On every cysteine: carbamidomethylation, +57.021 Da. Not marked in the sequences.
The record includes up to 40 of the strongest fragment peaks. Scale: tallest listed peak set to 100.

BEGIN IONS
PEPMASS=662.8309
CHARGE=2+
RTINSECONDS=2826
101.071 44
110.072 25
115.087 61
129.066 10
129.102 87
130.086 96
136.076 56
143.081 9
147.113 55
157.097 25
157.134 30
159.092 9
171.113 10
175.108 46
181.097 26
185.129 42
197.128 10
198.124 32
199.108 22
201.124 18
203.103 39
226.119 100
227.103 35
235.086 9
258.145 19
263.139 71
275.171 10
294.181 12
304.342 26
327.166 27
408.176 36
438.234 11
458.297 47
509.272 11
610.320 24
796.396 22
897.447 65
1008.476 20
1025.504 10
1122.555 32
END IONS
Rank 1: TTPQTWTAYQK
How sure: 99%
Modified residues: none; Chemical formula: C60H89N15O19; Theoretical neutral mass: 1323.6459 Da; Matched intensity: 51%; Bonds covered: 9 of 10; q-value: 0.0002; Measured neutral mass: 1323.647 Da
Peak annotations: y1 (147.113), y2 (275.171), y3 (438.234), y4 (509.272), y5 (610.320), y6 (796.396), y7 (897.447), y8 (1025.504), y9 (1122.555), b2 (203.103), y1-H2O (129.102), y1-NH3 (130.086), y2-NH3 (258.145), y8-NH3 (1008.476), a2 (175.108), internal TPQ (327.166), Imm-Q (101.071), Imm-Y (136.076), Imm-W (159.092)

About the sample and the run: Proteins were cut into peptides with trypsin. Instrument of acquisition: Q Exactive.